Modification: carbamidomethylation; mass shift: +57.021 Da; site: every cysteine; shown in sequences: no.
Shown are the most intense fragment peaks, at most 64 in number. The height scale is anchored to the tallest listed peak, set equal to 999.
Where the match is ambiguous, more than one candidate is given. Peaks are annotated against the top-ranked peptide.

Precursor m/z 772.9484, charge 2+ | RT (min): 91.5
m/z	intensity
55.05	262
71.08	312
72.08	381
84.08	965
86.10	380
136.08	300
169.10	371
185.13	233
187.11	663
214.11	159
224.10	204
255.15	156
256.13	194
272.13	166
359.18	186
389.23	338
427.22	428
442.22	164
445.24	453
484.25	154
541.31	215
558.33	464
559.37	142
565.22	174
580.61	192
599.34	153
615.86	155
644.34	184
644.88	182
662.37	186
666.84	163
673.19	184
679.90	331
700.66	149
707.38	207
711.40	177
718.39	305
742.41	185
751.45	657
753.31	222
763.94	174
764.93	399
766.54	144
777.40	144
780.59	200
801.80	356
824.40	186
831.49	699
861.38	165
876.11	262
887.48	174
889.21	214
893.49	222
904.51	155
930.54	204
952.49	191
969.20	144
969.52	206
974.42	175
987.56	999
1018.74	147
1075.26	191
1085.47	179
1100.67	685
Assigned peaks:
987.56 y9+
84.08 Imm-K-NH3
831.49 y7+
1100.67 y10+
187.11 b2+
558.33 b5+
445.24 b4+
427.22 b4-H2O+
72.08 Imm-V
86.10 Imm-L/I
169.10 b2-H2O+
679.90 y12++
718.39 y6+
930.54 y8+
256.13 b3-H2O+
763.94 prec-H2O++
Match: VSSK(carb)IGVIESLLEK
Reliability: 40%
Alternative assignments: something unlisted [60%]
Measured neutral mass: 1543.882 Da

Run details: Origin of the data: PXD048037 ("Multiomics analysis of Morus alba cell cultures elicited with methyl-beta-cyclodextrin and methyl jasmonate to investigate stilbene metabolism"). The specimen is from Morus alba. Conditions of this sample: material: suspension culture cells; extract: total protein, phenol extraction, tryptic digest. Proteolysis: trypsin. Tandem mass spectra were obtained on 6550 iFunnel Q-TOF LC/MS by means of CID fragmentation.